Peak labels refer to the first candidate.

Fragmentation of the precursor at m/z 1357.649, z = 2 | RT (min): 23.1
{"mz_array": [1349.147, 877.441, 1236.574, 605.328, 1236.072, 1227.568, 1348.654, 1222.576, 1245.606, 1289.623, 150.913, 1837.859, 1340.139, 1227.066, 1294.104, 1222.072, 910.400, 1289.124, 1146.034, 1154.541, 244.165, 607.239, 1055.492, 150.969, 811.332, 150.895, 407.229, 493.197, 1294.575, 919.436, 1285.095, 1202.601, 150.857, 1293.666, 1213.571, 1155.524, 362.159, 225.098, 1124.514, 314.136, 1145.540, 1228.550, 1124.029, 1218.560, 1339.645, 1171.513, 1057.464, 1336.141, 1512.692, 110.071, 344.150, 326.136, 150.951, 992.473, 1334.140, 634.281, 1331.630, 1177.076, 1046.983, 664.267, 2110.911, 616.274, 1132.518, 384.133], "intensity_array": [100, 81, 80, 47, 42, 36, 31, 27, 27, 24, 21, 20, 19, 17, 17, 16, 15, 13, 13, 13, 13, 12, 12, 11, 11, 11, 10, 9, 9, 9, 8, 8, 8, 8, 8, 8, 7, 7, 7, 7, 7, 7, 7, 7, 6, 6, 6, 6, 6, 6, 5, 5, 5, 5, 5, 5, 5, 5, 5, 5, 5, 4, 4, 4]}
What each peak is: y2 +PK 244.165, y3 +Y 407.229, y5 +PT 605.328, y8 +GSQ 877.441, y9 +D 992.473, y11 +PL 1202.601, y21(2+) 1177.076, y22(2+) +H 1245.606, y23(2+) +S 1289.124, b2 +HS 225.098, b3 +H 362.159, b4 +M 493.197, b5 +N 607.239, b6 +G 664.267, b7 +F 811.332, b8 +V 910.400, b9 +F 1057.464, b10 +N 1171.513, b11 +G 1228.550, b13 +QR 1512.692, b16 +PLD 1837.859, b16(2+) 919.436, b19(2+) +GSQ 1055.492, b21(2+) +PT 1154.541, b22(2+) +Y 1236.072, b3-H2O 344.150, b19-NH3(2+) 1046.983, b21-H2O(2+) 1145.540, b21-NH3(2+) 1146.034, b22-H2O(2+) 1227.066, b22-NH3(2+) 1227.568, p-H2O(2+) 1348.654, p-NH3(2+) 1349.147, imm(H) 110.071, b22(2+) M+1 1236.574, y23(2+) M+1 1289.623
Best candidate: HSHMNGFVFNGQRPLDGSQPTYPK
Confidence: near certain
Modifications: none
Formula: C120H176N36O35S
Monoisotopic mass: 2713.2820 Da
Intensity explained: 74%
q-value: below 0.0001
Source protein: Sulfatase (Amuc_1074, B2UR15)
Protein positions: 93-116
Neutral mass: 2713.283 Da

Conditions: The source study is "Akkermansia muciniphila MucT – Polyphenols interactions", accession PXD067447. Taxon: Akkermansia muciniphila ATCC BAA-835. Experimental condition: strain: MucT (ATCC BAA-835); material: cells; medium: basal medium; treatment: vehicle control; time: 21 h. The enzyme used for digestion was trypsin. Recorded with HCD fragmentation (instrument: Orbitrap Exploris 480).